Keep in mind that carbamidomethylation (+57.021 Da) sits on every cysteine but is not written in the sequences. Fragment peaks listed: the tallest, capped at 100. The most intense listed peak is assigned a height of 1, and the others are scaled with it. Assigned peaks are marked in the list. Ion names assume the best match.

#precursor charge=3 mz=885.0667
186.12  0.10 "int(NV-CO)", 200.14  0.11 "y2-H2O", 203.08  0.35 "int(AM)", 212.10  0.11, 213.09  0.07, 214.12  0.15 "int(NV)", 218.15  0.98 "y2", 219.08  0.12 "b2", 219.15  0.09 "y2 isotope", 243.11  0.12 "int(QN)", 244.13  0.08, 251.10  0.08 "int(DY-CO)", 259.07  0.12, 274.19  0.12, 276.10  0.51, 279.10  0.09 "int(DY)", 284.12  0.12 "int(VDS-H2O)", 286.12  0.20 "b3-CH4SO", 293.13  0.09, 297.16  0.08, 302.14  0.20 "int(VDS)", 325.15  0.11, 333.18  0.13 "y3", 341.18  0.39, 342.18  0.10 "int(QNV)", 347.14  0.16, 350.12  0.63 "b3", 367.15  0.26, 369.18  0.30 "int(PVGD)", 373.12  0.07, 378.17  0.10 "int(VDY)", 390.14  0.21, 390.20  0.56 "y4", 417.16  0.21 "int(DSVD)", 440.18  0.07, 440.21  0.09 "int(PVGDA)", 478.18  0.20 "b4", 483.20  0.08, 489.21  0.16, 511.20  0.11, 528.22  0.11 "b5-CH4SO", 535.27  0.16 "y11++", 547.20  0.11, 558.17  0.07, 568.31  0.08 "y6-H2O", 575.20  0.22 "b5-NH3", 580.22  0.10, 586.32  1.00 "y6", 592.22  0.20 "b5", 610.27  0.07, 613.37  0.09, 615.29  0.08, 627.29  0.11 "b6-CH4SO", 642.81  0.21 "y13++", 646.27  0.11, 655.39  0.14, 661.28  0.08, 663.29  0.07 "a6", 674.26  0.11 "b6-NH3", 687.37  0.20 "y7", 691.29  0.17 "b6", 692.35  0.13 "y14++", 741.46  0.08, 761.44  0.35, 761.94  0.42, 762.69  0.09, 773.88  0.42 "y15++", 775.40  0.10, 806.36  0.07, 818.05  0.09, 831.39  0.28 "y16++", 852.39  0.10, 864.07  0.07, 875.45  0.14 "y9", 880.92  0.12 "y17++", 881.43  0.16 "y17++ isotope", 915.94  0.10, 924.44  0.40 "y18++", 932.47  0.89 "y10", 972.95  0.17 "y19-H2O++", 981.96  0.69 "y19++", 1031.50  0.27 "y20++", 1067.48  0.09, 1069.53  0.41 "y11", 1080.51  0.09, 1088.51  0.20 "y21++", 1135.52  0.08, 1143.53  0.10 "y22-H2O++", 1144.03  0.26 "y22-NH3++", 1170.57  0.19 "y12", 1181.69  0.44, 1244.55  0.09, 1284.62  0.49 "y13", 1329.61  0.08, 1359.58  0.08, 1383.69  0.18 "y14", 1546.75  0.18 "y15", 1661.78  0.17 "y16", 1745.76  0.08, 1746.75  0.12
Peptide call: M[Oxidation]AMQNVDSVDYVNTHGTSTPVGDAK (prob. 60%); else MAM[Oxidation]QNVDSVDYVNTHGTSTPVGDAK (prob. 40%)
Protein's organism: Aliivibrio salmonicida | Precursor neutral mass: 2652.178 Da

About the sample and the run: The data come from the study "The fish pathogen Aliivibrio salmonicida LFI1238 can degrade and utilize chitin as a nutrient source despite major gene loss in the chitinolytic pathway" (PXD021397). Sample species: Aliivibrio salmonicida LFI1238. Experimental condition: strain: LFI1238; medium: minimal medium with 1% beta-chitin as sole carbon source; time: mid-exponential phase. The digestion used trypsin. The spectra come from Q Exactive, and fragmentation was by HCD.